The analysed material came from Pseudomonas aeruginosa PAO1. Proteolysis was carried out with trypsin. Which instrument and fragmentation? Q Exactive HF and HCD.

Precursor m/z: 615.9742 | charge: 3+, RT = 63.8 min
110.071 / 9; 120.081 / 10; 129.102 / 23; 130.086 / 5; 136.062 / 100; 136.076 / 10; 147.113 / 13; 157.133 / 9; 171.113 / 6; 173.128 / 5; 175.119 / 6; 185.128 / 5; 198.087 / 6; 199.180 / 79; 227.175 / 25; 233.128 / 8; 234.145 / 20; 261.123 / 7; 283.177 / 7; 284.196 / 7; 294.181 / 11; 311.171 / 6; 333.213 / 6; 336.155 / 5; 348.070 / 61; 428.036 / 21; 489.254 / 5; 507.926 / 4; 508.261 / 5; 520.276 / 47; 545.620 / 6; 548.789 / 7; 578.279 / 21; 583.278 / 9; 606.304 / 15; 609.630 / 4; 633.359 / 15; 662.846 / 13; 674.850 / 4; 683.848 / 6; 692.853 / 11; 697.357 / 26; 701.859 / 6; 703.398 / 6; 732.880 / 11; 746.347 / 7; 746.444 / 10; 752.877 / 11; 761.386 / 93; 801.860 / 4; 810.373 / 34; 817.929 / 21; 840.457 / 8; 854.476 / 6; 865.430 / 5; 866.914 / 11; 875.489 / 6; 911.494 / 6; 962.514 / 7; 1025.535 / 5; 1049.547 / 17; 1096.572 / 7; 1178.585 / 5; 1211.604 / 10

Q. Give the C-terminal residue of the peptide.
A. Lysine, i.e. K.

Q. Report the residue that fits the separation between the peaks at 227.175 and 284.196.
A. The gap equals 57.021 and corresponds to glycine (G), which has a residue mass of 57.021.

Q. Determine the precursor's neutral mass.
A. The expression (m/z − 1.00728) × 3 evaluates to 1844.901 Da.

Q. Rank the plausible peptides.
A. ILGAS(ph)IDANAHEQLVSK (0.99)

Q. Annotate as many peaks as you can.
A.
110.071,imm H
129.102,y1-H2O+
130.086,y1-NH3+
147.113,y1+
171.113,LG internal
199.180,a2+
227.175,b2+
234.145,y2+
284.196,b3+
333.213,y3+
548.789,y10++
578.279,y16+++
606.304,y11++
662.846,y12++
697.357,y13-H3PO4++
703.398,y6+
732.880,y14-H3PO4++
746.347,y13++
761.386,y15-H3PO4++
801.860,y15-NH3++
810.373,y15++
817.929,y16-H3PO4++
840.457,y7+
866.914,y16++
911.494,y8+
1025.535,y9+
1096.572,y10+
1211.604,y11+